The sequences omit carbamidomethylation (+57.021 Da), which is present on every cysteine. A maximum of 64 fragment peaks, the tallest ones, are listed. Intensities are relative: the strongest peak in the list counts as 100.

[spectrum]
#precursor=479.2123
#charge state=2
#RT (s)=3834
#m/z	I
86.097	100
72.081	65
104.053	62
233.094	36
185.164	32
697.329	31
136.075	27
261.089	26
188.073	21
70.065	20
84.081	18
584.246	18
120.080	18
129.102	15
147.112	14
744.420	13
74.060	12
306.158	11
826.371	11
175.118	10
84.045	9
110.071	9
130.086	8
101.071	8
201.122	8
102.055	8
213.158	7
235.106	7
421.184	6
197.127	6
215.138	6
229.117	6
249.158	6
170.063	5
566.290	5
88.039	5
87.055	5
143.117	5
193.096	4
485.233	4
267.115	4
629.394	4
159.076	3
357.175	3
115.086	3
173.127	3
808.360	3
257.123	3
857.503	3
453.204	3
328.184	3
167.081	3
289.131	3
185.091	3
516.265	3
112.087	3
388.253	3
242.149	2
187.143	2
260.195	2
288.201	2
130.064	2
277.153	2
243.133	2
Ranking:
1) MELYDRM, 0.99
Mods: none; Chemical formula: C40H64N10O13S2; Calculated mass: 956.4096 Da; Intensity explained: 50%; Bond coverage: 6 of 6; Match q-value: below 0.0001; Neutral mass: 956.410 Da; Stretches of unproven order: none
What each peak is:
| m/z | ion |
|---|---|
| 306.16 | y2 |
| 421.18 | y3 |
| 584.25 | y4 |
| 697.33 | y5 |
| 826.37 | y6 |
| 261.09 | b2 |
| 808.36 | b6 |
| 289.13 | y2-NH3 |
| 233.09 | a2 |
| 215.14 | EL-CO internal |
| 243.13 | EL internal |
| 249.16 | LY-CO internal |
| 277.15 | LY internal |
| 84.05 | imm. E-H2O |
| 86.10 | imm. L/I |
| 88.04 | imm. D |
| 102.06 | imm. E |
| 104.05 | imm. M |
| 112.09 | imm. R-NH3 |
| 136.08 | imm. Y |

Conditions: The sample material stems from Sparus aurata. The sample: material: skin mucus; treatment: hypoxia. The proteins had been digested by trypsin. Spectra were acquired on Q Exactive.